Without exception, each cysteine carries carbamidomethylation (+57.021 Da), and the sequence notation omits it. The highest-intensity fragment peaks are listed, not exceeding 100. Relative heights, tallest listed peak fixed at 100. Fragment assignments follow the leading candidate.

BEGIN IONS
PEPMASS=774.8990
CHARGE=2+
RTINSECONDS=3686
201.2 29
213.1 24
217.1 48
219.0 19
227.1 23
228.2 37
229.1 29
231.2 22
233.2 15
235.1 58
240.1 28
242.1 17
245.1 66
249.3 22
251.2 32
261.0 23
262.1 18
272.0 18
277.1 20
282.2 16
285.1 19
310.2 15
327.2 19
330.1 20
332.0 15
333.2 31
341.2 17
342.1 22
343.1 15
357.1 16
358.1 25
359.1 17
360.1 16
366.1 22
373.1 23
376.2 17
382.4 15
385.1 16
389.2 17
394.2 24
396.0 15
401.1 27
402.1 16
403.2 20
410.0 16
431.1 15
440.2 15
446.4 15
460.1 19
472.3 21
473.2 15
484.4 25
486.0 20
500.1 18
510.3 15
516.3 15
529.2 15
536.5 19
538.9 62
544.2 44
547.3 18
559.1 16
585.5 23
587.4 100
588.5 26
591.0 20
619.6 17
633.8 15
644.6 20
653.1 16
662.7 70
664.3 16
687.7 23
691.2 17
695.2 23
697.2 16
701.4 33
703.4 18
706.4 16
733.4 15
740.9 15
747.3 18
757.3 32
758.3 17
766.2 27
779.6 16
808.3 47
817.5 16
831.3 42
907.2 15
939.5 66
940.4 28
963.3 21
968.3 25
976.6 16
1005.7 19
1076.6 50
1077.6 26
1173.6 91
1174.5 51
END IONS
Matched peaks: y9(2+) 587.4; y9 1173.6; b2 245.1; y7 939.5; y8(2+) 538.9; y9 iso1 1174.5; y8 1076.6; a2 217.1; y6 808.3; y11(2+) 701.4; y7 iso1 940.4; y8 iso1 1077.6; b3-H2O 358.1; y5 695.2; b2-H2O 227.1; y4-NH3 547.3; b3 376.2
Best candidate: FPMPHMLMYLLR (confidence 99%)
Mods: none; Elemental formula: C73H113N17O14S3; Precursor error: +1.3 ppm; Matched intensity: 31%; Bonds covered: 7 of 11; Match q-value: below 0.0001; From protein: Uncharacterized protein YyaL (yyaL, P37512); Measured neutral mass: 1547.783 Da; Residues the ladder does not order: M8-R12

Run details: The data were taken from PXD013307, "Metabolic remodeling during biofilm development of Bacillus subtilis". The sample was taken from Bacillus subtilis subsp. subtilis NCIB 3610 = ATCC 6051 = DSM 10. Experimental condition: strain: NCIB 3610; material: pellicle biofilm cells; time: 32 h. The digesting enzyme was trypsin. Precursors were fragmented using HCD. Fragment m/z values are accurate only to about 0.5.